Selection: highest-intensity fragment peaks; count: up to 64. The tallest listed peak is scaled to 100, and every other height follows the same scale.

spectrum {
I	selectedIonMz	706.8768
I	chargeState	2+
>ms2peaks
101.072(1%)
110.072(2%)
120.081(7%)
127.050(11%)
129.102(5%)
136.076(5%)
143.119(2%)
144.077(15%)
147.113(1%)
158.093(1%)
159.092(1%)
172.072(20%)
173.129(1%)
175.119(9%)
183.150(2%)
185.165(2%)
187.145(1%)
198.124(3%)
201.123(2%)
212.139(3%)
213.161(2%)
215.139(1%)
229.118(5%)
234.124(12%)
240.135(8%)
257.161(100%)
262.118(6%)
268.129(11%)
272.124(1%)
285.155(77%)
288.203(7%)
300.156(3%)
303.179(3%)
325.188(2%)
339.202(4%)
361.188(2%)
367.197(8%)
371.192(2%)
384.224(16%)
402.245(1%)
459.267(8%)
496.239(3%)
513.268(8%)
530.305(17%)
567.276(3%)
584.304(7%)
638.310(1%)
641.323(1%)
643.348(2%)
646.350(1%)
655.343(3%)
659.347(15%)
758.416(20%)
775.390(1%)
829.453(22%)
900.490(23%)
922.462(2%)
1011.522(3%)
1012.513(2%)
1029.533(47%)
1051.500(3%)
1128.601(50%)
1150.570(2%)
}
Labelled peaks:
y1: 175.12
y2: 303.18
y3: 402.25
y4: 459.27
y5: 530.31
y6: 659.35
y7: 758.42
y8: 829.45
y9: 900.49
y10: 1029.53
y11: 1128.60
b1: 172.07
b2: 285.16
b3: 384.22
b4: 513.27
b5: 584.30
b6: 655.34
y1-NH3: 158.09
y10-NH3: 1012.51
b2-NH3: 268.13
b3-NH3: 367.20
b4-NH3: 496.24
b5-NH3: 567.28
b6-NH3: 638.31
a1: 144.08
a2: 257.16
internal LV-CO: 185.17
internal VE-CO: 201.12
internal LV: 213.16
internal VE: 229.12
internal EAA: 272.12
internal VEA: 300.16
internal VEAA: 371.19
Imm-Q: 101.07
Candidates:
- (cam)-NLVEAAVEAGVQR | 55%

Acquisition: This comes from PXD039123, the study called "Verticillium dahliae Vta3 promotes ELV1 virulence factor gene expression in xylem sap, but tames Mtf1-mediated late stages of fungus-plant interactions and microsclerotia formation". Organism(s): Verticillium dahliae JR2. Sample conditions: strain: JR2; material: mycelium; medium: potato dextrose medium; time: 5 days growth; extract: GFP-Trap pull-down eluate. The protein sample was treated with trypsin for digestion. Instrument | Q Exactive HF. Peaks come from MaxQuant's processed lists, in which most multiply charged fragments are given as 1+.